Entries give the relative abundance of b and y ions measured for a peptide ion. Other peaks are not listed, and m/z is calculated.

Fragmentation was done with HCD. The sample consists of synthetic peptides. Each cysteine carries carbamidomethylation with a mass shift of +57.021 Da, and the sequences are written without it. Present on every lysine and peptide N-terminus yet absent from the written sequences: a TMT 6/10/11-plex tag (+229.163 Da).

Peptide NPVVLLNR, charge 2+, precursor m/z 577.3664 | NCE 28
175.119	400	y1
289.162	40	y2
344.213	999	b1
402.246	40	y3
405.763	30	y7²⁺
441.266	20	b2
515.330	60	y4
540.334	140	b3
614.398	70	y5
639.403	350	b4
752.487	300	b5
810.520	859	y7
865.571	170	b6
979.614	130	b7

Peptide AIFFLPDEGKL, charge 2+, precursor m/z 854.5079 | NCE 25
301.207	360	b1
414.291	529	b2
444.255	20	y6²⁺
489.360	30	y2
546.381	190	y3
561.360	360	b3
675.424	320	y4
708.428	460	b4
788.961	220	b10²⁺
790.451	30	y5
821.512	839	b5
887.504	999	y6
1000.588	190	y7
1033.592	160	b7
1147.656	150	y8
1162.635	50	b8
1294.724	170	y9
1407.808	70	y10

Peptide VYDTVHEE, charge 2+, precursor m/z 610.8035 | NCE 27
277.103	40	y2
329.239	30	b1
414.162	360	y3
472.756	689	b6²⁺
537.277	649	b7²⁺
607.329	250	b3
614.278	110	y5
708.377	200	b4
807.445	999	b5
944.504	130	b6

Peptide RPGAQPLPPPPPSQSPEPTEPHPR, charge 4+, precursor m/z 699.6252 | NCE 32
253.645	20	y4²⁺
272.172	90	y2
370.224	130	b5²⁺
386.271	40	b1
409.231	10	y3
417.217	270	y7²⁺
418.751	20	b6²⁺
475.293	999	b7²⁺
481.738	10	y8²⁺
506.283	210	y4
523.819	360	b8²⁺
530.265	150	y9²⁺
572.345	340	b9²⁺
573.781	70	y10²⁺
620.872	220	b10²⁺
635.326	50	y5
669.398	60	b11²⁺
736.374	50	y6
739.441	30	b5
761.441	140	b13²⁺
778.379	60	y14²⁺
825.470	140	b14²⁺
826.905	20	y15²⁺
833.426	569	y7
868.986	220	b15²⁺
949.578	180	b7
962.469	80	y8
982.034	70	b17²⁺
1046.631	30	b8
1059.522	619	y9
1145.605	20	b20²⁺
1146.554	170	y10
1274.612	30	y11
1361.644	50	y12
1458.697	110	y13
1555.750	40	y14

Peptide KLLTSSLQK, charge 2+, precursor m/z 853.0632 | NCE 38
376.276	909	y1
504.334	400	y2
544.858	170	b6²⁺
587.428	999	b1
601.400	60	b7²⁺
617.418	190	y3
665.429	100	b8²⁺
700.512	440	b2
704.450	210	y4
791.482	240	y5
813.596	400	b3
892.530	330	y6
914.644	280	b4
1001.676	200	b5
1005.614	340	y7
1088.708	190	b6
1118.698	330	y8
1201.792	170	b7
1329.851	240	b8

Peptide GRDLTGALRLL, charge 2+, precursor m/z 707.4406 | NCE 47
132.102	280	y1
245.186	380	y2
287.192	460	b1
386.729	100	b5²⁺
415.240	639	b6²⁺
443.293	460	b2
450.759	999	b7²⁺
507.301	460	b8²⁺
514.371	160	y4
558.320	599	b3
564.348	759	y10²⁺
585.351	340	b9²⁺
671.404	140	b4
743.477	739	y7
829.473	480	b6
856.561	979	y8
900.510	819	b7
971.588	539	y9
1013.594	699	b8

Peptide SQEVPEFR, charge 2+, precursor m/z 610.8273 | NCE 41
175.119	460	y1
317.202	150	b1
322.187	709	y2
445.261	230	b2
451.230	10	y3
548.283	250	y4
574.303	999	b3
647.351	210	y5
673.372	430	b4
770.425	40	b5
776.394	50	y6
899.467	130	b6
904.452	40	y7

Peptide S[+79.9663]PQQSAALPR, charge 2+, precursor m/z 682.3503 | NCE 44
175.119	669	y1
272.172	999	y2
385.256	180	y3
397.169	569	b1
456.293	170	y4
484.270	60	y9²⁺
527.330	240	y5
614.362	330	y6
622.280	160	b3
742.421	270	y7
750.339	50	b4
870.479	170	y8
908.408	30	b6
967.532	869	y9
979.445	40	b7

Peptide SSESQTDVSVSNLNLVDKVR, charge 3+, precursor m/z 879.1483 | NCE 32
175.119	166	y1
316.226	999	y3²⁺
533.277	166	b3
836.501	333	y13²⁺
964.442	500	b7
1063.510	166	b8
1072.668	166	y7